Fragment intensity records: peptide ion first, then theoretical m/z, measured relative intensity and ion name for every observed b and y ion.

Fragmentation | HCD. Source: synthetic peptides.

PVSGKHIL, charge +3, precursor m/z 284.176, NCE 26
1) 132.102,1000 y(1)
2) 197.128,530 b(2)
3) 284.184,470 y(5)^2
4) 303.672,590 b(6)^2
5) 327.700,320 y(6)^2
6) 360.214,170 b(7)^2
7) 377.235,170 y(7)^2
8) 382.245,290 y(3)
9) 469.277,270 b(5)
10) 567.361,280 y(5)
11) 654.393,850 y(6)

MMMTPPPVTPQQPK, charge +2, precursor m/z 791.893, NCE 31
1) 147.113,20 y(1)
2) 244.166,130 y(2)
3) 263.088,470 b(2)
4) 394.129,140 b(3)
5) 447.756,120 y(8)^2
6) 495.176,110 b(4)
7) 496.282,760 y(9)^2
8) 544.809,950 y(10)^2
9) 595.332,30 y(11)^2
10) 597.336,280 y(5)
11) 698.383,140 y(6)
12) 797.452,30 y(7)
13) 894.504,390 y(8)
14) 991.557,500 y(9)
15) 1088.610,1000 y(10)
16) 1189.658,70 y(11)
17) 1320.698,20 y(12)

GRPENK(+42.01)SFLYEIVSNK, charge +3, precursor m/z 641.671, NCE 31
1) 147.113,80 y(1)
2) 214.130,80 b(2)
3) 261.156,210 y(2)
4) 348.188,480 y(3)
5) 362.690,290 b(6)^2
6) 406.206,470 b(7)^2
7) 426.727,20 y(7)^2
8) 440.225,60 b(4)
9) 447.256,440 y(4)
10) 479.741,280 b(8)^2
11) 483.269,20 y(8)^2
12) 536.283,310 b(9)^2
13) 554.268,110 b(5)
14) 560.340,420 y(5)
15) 617.814,130 b(10)^2
16) 682.336,80 b(11)^2
17) 689.383,520 y(6)
18) 724.374,200 b(6)
19) 811.406,340 b(7)
20) 852.446,1000 y(7)
21) 958.474,610 b(8)
22) 965.530,390 y(8)
23) 1071.558,330 b(9)
24) 1112.599,200 y(9)
25) 1199.631,100 y(10)
26) 1234.621,50 b(10)
27) 1363.664,110 b(11)

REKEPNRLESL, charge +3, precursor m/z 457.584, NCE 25
1) 132.102,295 y(1)
2) 219.134,273 y(2)
3) 272.148,250 b(4)^2
4) 286.151,45 b(2)
5) 320.674,45 b(5)^2
6) 414.732,409 y(7)^2
7) 455.746,114 b(7)^2
8) 512.288,114 b(8)^2
9) 543.289,273 b(4)
10) 576.810,909 b(9)^2
11) 617.362,23 y(5)
12) 620.326,1000 b(10)^2
13) 731.405,45 y(6)
14) 828.457,295 y(7)

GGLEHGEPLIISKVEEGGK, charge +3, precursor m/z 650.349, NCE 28
1) 228.134,83 b(3)
2) 261.156,167 y(3)
3) 373.706,83 y(7)^2
4) 389.180,250 b(8)^2
5) 390.198,167 y(4)
6) 417.222,250 y(8)^2
7) 445.722,250 b(9)^2
8) 473.764,417 y(9)^2
9) 494.236,250 b(5)
10) 502.264,250 b(10)^2
11) 519.241,167 y(5)
12) 530.306,167 y(10)^2
13) 618.309,500 y(6)
14) 635.374,250 y(12)^2
15) 680.300,333 b(7)
16) 728.406,417 y(14)^2
17) 746.404,250 y(7)
18) 796.936,417 y(15)^2
19) 833.436,1000 y(8)
20) 861.457,167 y(16)^2
21) 890.437,917 b(9)
22) 946.520,583 y(9)
23) 1003.521,667 b(10)
24) 1059.604,83 y(10)
25) 1116.605,167 b(11)

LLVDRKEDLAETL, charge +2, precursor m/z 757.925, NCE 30
1) 132.102,260 y(1)
2) 227.175,770 b(2)
3) 233.150,820 y(2)
4) 362.192,100 y(3)
5) 485.272,230 b(8)^2
6) 577.332,190 b(10)^2
7) 641.854,630 b(11)^2
8) 644.841,90 y(11)^2
9) 661.340,1000 y(6)
10) 692.378,650 b(12)^2
11) 701.383,210 y(12)^2
12) 790.383,540 y(7)
13) 969.536,450 b(8)
14) 1082.620,230 b(9)
15) 1153.658,410 b(10)
16) 1189.606,80 y(10)
17) 1282.700,340 b(11)
18) 1288.674,170 y(11)

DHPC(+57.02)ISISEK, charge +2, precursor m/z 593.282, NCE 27
1) 147.113,40 y(1)
2) 253.093,960 b(2)
3) 276.155,20 y(2)
4) 350.146,10 b(3)
5) 363.187,40 y(3)
6) 467.239,190 y(8)^2
7) 476.271,10 y(4)
8) 535.769,130 y(9)^2
9) 563.304,40 y(5)
10) 623.261,20 b(5)
11) 676.388,30 y(6)
12) 823.377,20 b(7)
13) 836.418,40 y(7)
14) 910.409,20 b(8)
15) 933.471,1000 y(8)
16) 1039.451,30 b(9)

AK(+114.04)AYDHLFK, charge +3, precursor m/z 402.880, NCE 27
1) 147.113,190 y(1)
2) 272.666,130 y(4)^2
3) 294.181,200 y(2)
4) 314.182,60 b(2)
5) 330.179,50 y(5)^2
6) 385.219,40 b(3)
7) 400.688,100 b(6)^2
8) 407.265,160 y(3)
9) 411.711,180 y(6)^2
10) 447.229,1000 y(7)^2
11) 457.230,30 b(7)^2
12) 544.324,150 y(4)
13) 568.298,70 y(8)^2
14) 659.351,230 y(5)
15) 663.310,40 b(5)
16) 800.369,30 b(6)
17) 822.414,150 y(6)
18) 893.452,210 y(7)

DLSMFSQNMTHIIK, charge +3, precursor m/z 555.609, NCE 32
1) 147.113,500 y(1)
2) 229.118,1000 b(2)
3) 260.197,444 y(2)
4) 316.150,333 b(3)
5) 373.281,222 y(3)
6) 492.768,111 y(8)^2
7) 510.340,333 y(4)
8) 536.284,611 y(9)^2
9) 609.819,889 y(10)^2
10) 611.388,500 y(5)
11) 675.339,222 y(11)^2
12) 718.855,667 y(12)^2
13) 742.428,278 y(6)
14) 856.471,722 y(7)
15) 984.530,278 y(8)
16) 1071.562,833 y(9)
17) 1218.630,389 y(10)

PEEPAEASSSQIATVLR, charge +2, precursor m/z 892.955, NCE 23
1) 175.119,80 y(1)
2) 227.103,240 b(2)
3) 288.203,130 y(2)
4) 356.145,950 b(3)
5) 387.271,80 y(3)
6) 453.198,40 b(4)
7) 488.319,130 y(4)
8) 524.235,100 b(5)
9) 559.356,200 y(5)
10) 631.341,20 y(12)^2
11) 653.278,310 b(6)
12) 672.440,100 y(6)
13) 715.386,900 y(14)^2
14) 724.315,330 b(7)
15) 779.907,400 y(15)^2
16) 800.499,80 y(7)
17) 811.347,90 b(8)
18) 844.429,40 y(16)^2
19) 887.531,140 y(8)
20) 898.379,60 b(9)
21) 974.563,210 y(9)
22) 985.411,20 b(10)
23) 1061.595,480 y(10)
24) 1113.469,40 b(11)
25) 1132.632,510 y(11)
26) 1226.554,90 b(12)
27) 1261.675,160 y(12)
28) 1297.591,50 b(13)
29) 1332.712,60 y(13)
30) 1398.638,40 b(14)
31) 1429.765,1000 y(14)
32) 1497.707,20 b(15)
33) 1558.807,120 y(15)
34) 1610.791,20 b(16)

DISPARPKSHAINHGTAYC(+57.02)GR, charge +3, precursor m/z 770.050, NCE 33
1) 175.119,130 y(1)
2) 229.118,220 b(2)
3) 232.140,50 y(2)
4) 316.150,70 b(3)
5) 392.171,50 y(3)
6) 461.203,360 y(8)^2
7) 518.225,210 y(9)^2
8) 545.294,110 b(10)^2
9) 555.234,110 y(4)
10) 574.767,80 y(10)^2
11) 580.812,170 b(11)^2
12) 610.285,140 y(11)^2
13) 626.271,150 y(5)
14) 637.354,190 b(12)^2
15) 640.341,80 b(6)
16) 678.815,60 y(12)^2
17) 694.376,240 b(13)^2
18) 722.331,60 y(13)^2
19) 727.319,250 y(6)
20) 762.905,240 b(14)^2
21) 784.341,1000 y(7)
22) 791.416,60 b(15)^2
23) 834.905,100 y(15)^2
24) 841.940,30 b(16)^2
25) 865.489,50 b(8)
26) 877.458,40 b(17)^2
27) 921.400,400 y(8)
28) 997.000,150 y(18)^2
29) 1035.443,430 y(9)
30) 1040.516,190 y(19)^2
31) 1089.580,90 b(10)
32) 1148.527,130 y(10)
33) 1160.617,90 b(11)
34) 1219.564,50 y(11)
35) 1273.701,70 b(12)
36) 1387.744,50 b(13)

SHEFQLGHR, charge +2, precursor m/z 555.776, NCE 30
1) 175.119,250 y(1)
2) 225.098,1000 b(2)
3) 312.178,40 y(2)
4) 354.141,380 b(3)
5) 369.199,160 y(3)
6) 482.283,120 y(4)
7) 501.209,30 b(4)
8) 512.260,340 y(8)^2
9) 610.342,190 y(5)
10) 629.268,40 b(5)
11) 742.352,70 b(6)
12) 757.410,690 y(6)
13) 799.373,30 b(7)
14) 886.453,950 y(7)
15) 936.432,30 b(8)